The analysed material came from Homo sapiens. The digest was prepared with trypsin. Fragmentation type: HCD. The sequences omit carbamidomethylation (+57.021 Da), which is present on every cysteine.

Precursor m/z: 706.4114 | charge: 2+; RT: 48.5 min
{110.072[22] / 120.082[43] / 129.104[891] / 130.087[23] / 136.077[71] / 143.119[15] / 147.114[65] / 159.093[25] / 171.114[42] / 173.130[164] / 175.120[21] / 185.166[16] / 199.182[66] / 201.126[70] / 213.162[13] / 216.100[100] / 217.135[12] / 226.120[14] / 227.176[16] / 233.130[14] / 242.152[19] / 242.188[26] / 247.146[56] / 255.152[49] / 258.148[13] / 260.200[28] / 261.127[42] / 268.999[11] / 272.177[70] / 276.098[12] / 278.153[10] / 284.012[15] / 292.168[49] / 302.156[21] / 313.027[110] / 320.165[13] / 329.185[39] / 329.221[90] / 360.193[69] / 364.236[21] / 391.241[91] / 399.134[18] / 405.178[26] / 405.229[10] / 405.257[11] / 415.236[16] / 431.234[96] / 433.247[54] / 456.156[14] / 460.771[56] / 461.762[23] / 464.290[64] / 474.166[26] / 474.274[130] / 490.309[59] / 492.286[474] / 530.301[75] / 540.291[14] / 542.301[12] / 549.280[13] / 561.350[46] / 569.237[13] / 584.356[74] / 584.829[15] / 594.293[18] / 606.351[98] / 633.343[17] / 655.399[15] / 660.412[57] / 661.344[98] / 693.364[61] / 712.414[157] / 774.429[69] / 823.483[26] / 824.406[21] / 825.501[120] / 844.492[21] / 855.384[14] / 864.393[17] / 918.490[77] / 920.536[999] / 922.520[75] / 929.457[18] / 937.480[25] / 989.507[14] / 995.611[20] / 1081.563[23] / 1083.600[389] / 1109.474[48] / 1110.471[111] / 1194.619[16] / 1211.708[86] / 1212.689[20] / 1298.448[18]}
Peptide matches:
1. SLKYPYVAVMLK (prob. 0.99)
Mods: none
Monoisotopic mass: 1410.7945 Da
Matched intensity: 71%
Bonds covered: 10 of 11
Protein match: COMM domain-containing protein 6 (COMMD6, Q7Z4G1)
Order taken from the database: S1-L2
Peak annotations: 920.54: y8 | 129.10: y1-H2O | 492.29: b4 | 1083.60: y9 | 173.13: a2 | 474.27: b4-H2O | 606.35: y10^2 | 661.34: PYVAVM internal | 431.23: PYVA internal | 391.24: y3 | 329.22: b3 | 1211.71: y10 | 530.30: PYVAV internal | 922.52: b8 | 136.08: imm(Y) | 201.13: b2 | 360.19: PYV internal | 147.11: y1 | 464.29: a4 | 490.31: y4 | 660.41: y6 | 460.77: y8^2 | 433.25: YVAV internal | 292.17: KY internal | 561.35: y5 | 171.11: VA internal | 261.13: YP internal | 260.20: y2 | 823.48: y7 | 242.19: y2-H2O | 461.76: b8^2 | 130.09: y1-NH3 | 302.16: AVM internal | 143.12: VA-CO internal | 233.13: YP-CO internal | 542.30: y9^2